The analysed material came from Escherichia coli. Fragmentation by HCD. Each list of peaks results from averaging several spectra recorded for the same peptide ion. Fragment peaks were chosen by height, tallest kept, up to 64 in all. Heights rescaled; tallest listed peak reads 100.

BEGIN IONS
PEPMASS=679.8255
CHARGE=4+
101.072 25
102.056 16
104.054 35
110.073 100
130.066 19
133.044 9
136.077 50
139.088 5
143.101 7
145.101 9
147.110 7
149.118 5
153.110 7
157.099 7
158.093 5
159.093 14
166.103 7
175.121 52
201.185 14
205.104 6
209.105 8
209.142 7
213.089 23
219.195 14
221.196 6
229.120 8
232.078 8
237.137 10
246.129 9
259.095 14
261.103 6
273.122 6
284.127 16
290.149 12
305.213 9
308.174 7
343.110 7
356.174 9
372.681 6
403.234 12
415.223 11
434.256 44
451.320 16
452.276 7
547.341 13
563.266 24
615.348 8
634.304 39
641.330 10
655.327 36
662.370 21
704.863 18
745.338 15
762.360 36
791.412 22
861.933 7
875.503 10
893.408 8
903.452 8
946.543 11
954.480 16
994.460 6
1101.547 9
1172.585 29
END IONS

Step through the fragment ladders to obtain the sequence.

For precursor m/z 679.8255 and charge 4+: neutral mass 2715.273 Da.

Beginning at water plus a proton (19.018), read the y ions from the C-terminus:
y1 175.121: +156.103 = R
y2 290.149: +115.028 = D
y3 403.234: +113.085 = L/I
y(n) 563.266: +160.032 = a gap that could be C + G
y(n) 634.304: +71.038 = A
y(n) 762.360: +128.056 = Q
y(n) 893.408: +131.048 = M
y(n) 994.460: +101.052 = T
Whole peptide (MH+) minus the last y ion: 1721.82 = residues not identified by this step

b ions in order from the N-terminus, measured from a proton (1.007):
b1 434.256: +433.249 = E with the terminal +304.21
b2 547.341: +113.085 = L/I
b3 662.370: +115.029 = D
b4 791.412: +129.042 = E
b5 954.480: +163.068 = Y
b6 1101.547: +147.067 = F
b7 1172.585: +71.038 = A

Between the cleavages of b 1172.585 and y 994.460, by the precursor mass: 550.24 = residues not identified by this step

So far the sequence reads [iTRAQ8plex]-ELDEYFA[550.24]TMQA[160.032]LDR, with masses in place of the unread parts. Any L could be I.

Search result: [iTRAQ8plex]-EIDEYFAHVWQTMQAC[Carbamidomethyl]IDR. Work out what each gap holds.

The gap of 550.24 is HVWQ, calculated 550.265.
The gap of 160.032 is C[Carbamidomethyl], calculated 160.031.
Whole peptide: calculated 2715.273 Da, measured 2715.273.

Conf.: firm, 99%
Peaks accounted for:
| m/z | ion |
|---|---|
| 175.121 | y1 |
| 290.149 | y2 |
| 403.234 | y3 |
| 563.266 | y4 |
| 634.304 | y5 |
| 762.360 | y6 |
| 893.408 | y7 |
| 994.460 | y8 |
| 434.256 | b1 |
| 547.341 | b2 |
| 662.370 | b3 |
| 791.412 | b4 |
| 954.480 | b5 |
| 1101.547 | b6 |
| 1172.585 | b7 |
| 655.327 | b8++ |
| 704.863 | b9++ |
| 861.933 | b11++ |
| 158.093 | y1-NH3 |
| 273.122 | y2-NH3 |
| 745.338 | y6-NH3 |
| 372.681 | y6-H2O++ |
| 903.452 | b12-H2O++ |
| 209.105 | internal AH |
| 209.142 | internal HV-CO |
| 229.120 | internal ID |
| 232.078 | internal AC[Carbamidomethyl] |
| 237.137 | internal HV |
| 308.174 | internal AHV |
| 356.174 | internal FAH |
| 101.072 | imm Q |
| 102.056 | imm E |
| 104.054 | imm M |
| 110.073 | imm H |
| 133.044 | imm C(cam) |
| 136.077 | imm Y |
| 159.093 | imm W |
| 305.213 | intact tag |